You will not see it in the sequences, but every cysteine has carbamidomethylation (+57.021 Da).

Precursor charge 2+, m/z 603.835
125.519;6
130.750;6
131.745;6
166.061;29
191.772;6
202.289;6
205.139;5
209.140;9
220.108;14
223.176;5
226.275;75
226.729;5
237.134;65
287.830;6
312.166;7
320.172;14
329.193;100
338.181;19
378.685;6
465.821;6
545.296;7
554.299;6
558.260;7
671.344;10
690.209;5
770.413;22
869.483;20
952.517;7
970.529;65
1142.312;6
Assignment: VHTVVINDPGR (0.99)
Mods: none | Monoisotopic mass: 1205.6517 Da | Matched intensity: 65% | Backbone bonds with an ion: 7 of 10 | Observed mass: 1205.655 Da | Stretches of unproven order: N7-D8, P9-R11
Matched peaks: {"329.19": "y3", "558.26": "y5", "671.34": "y6", "770.41": "y7", "869.48": "y8", "970.53": "y9", "554.30": "y10(2+)", "237.13": "b2", "338.18": "b3", "312.17": "y3-NH3", "952.52": "y9-H2O", "545.30": "y10-H2O(2+)", "320.17": "b3-H2O", "209.14": "a2"}

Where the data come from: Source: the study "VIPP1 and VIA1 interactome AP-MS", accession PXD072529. The study covers Synechocystis sp. PCC 6803 and Chlamydomonas reinhardtii. The sample: extract: co-immunoprecipitation eluate, in-gel trypsin digest. Digestion protease: trypsin. Fragmented using HCD.